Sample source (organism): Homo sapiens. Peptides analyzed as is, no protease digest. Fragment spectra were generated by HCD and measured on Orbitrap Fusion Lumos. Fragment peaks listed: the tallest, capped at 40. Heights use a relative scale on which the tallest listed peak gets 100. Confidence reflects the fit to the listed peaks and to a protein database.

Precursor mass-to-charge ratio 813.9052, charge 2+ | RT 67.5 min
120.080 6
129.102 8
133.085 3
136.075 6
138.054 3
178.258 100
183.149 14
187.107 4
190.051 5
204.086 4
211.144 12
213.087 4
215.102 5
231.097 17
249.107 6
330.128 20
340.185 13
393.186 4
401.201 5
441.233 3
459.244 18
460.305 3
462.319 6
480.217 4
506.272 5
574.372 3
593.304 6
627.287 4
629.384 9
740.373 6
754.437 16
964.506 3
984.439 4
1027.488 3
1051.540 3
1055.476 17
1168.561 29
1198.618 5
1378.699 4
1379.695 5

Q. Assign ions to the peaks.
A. imm. F at 120.08 | a2 at 187.11 | b2 at 215.10 | y2-H2O at 231.10 | y2 at 249.11 | b3 at 330.13 | int(PIE) at 340.19 | int(PSHA) at 393.19 | y4-H2O at 441.23 | y4 at 459.24 | int(PSHAI) at 506.27 | y9 at 964.51 | b9 at 984.44 | a10 at 1027.49 | y10 at 1051.54 | b10 at 1055.48 | b11 at 1168.56 | y11 at 1198.62 | b13 at 1378.70 | b13 iso1 at 1379.70

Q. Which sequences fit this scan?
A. VDDVFSPSHAIPIET - 0.99